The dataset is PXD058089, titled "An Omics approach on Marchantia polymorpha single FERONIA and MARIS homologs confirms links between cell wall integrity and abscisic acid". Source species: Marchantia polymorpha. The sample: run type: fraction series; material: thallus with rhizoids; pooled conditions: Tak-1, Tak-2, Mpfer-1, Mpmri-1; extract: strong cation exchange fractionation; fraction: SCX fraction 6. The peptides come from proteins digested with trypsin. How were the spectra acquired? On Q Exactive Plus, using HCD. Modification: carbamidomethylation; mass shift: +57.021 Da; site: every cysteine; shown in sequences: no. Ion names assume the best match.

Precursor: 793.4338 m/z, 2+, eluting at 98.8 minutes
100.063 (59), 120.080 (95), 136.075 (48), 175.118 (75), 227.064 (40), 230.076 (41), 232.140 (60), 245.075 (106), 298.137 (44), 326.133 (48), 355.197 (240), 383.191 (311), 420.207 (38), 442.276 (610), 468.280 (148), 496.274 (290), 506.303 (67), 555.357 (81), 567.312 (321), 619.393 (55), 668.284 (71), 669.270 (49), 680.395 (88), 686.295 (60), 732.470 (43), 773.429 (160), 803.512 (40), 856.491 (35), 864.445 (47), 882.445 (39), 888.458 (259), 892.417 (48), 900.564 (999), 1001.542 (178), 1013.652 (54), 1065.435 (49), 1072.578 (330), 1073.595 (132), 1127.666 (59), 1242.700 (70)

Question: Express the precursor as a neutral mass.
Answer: Take the m/z, subtract 1.00728, multiply what remains by 2, and you get 1584.853 Da.

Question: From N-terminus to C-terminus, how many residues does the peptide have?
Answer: The peptide is 14 residues long.

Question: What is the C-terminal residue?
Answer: R (arginine).

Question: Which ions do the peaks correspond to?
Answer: 175.12 -> y1+ +R | 506.30 -> y4+ +AIF | 619.39 -> y5+ +L | 732.47 -> y6+ +I | 803.51 -> y7+ +A | 900.56 -> y8+ +P | 1013.65 -> y9+ +L | 1127.67 -> y10+ +N | 1242.70 -> y11+ +D | 245.08 -> b2+ +ED | 686.30 -> b6+ | 442.28 -> y8-NH3++ | 227.06 -> b2-H2O+ | 326.13 -> b3-H2O+ | 668.28 -> b6-H2O+ | 669.27 -> b6-NH3+ | 230.08 -> DN internal | 120.08 -> immonium F

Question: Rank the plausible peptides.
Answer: EDVDNLPAILAIFR [99%]

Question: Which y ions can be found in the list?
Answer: y1, y4, y5, y6, y7, y8, y9, y10 and y11.